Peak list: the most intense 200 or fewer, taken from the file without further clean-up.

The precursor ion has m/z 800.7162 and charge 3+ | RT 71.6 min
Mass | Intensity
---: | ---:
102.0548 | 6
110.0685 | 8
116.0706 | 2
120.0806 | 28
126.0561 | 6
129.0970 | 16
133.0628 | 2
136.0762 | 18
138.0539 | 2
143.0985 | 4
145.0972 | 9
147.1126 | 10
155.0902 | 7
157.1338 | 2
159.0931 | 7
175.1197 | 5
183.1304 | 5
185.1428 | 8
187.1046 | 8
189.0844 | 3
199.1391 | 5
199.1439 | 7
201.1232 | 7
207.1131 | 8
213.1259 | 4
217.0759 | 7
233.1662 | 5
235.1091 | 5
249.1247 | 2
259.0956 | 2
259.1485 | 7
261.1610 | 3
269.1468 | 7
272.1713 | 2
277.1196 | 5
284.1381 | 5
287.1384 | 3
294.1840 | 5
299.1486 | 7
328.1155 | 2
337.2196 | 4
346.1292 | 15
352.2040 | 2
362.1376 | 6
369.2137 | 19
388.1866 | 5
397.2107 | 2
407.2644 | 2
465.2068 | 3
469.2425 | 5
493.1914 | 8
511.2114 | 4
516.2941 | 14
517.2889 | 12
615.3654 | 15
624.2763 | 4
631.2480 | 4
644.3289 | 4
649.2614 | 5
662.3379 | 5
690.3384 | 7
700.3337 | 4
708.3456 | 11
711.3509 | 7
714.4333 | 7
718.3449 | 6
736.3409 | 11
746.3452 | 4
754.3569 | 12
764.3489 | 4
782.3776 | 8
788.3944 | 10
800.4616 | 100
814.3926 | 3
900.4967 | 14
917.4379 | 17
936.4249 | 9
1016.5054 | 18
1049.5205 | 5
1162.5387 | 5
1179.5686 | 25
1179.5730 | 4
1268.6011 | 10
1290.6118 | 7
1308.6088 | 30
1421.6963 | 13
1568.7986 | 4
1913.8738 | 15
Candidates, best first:
1. ATNTVSEEFIEYVEDHELFK | 0.99
Modified residues: none
Chemical formula: C108H158N24O38
Calculated mass: 2399.1169 Da
Mass error: +4.1 ppm
Observed mass: 2399.127 Da
Peak assignments: y10 = 1308.6088, immonium F = 120.0806, y9 = 1179.5686, immonium Y = 136.0762, y8 = 1016.5054, y7 = 917.4379, y15 = 1913.8738, y11 = 1421.6963, y6 = 788.3944, y1 = 147.1126, a2 = 145.0972, internal-SEEF = 493.1914, immonium H = 110.0685, y10-18 = 1290.6118, y11^2 = 711.3509, immonium E = 102.0548, b4 = 388.1866, y2 = 294.1840, b5-18 = 469.2425, y9-17 = 1162.5387, b3 = 287.1384, y3 = 407.2644

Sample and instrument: Protein cleavage by trypsin.